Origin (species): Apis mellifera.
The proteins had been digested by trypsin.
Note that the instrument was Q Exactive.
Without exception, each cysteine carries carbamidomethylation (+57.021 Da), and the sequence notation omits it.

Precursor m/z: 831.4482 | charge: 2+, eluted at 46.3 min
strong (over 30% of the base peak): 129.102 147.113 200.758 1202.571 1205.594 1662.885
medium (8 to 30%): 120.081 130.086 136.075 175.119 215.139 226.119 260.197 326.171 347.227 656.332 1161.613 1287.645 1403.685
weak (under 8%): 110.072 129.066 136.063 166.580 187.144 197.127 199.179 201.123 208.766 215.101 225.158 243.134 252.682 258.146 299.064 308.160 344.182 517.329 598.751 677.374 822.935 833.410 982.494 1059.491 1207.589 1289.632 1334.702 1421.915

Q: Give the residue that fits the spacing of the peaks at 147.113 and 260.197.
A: The observed gap, 113.084, agrees with the residue mass of leucine or isoleucine (L/I), 113.084.

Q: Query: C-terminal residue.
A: Lysine, K.

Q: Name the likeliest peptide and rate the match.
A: (+42.01)-ATIDGRPTQYGISLK
Probability: 0.98
Also possible: nothing close

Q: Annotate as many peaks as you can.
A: 147.113 y1, 260.197 y2, 347.227 y3, 517.329 y5, 1334.702 y12, 215.101 b2, 656.332 b6, 982.494 b9, 1202.571 b11, 129.102 y1-H2O, 130.086 y1-NH3, 822.935 parent-NH3²⁺, 136.075 imm. Y

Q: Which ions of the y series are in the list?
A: y1, y2, y3, y5 and y12.

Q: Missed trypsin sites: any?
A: Missed cleavages: none.

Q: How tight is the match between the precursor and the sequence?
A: The calculated m/z is 831.4465, so the error is +2.1 ppm.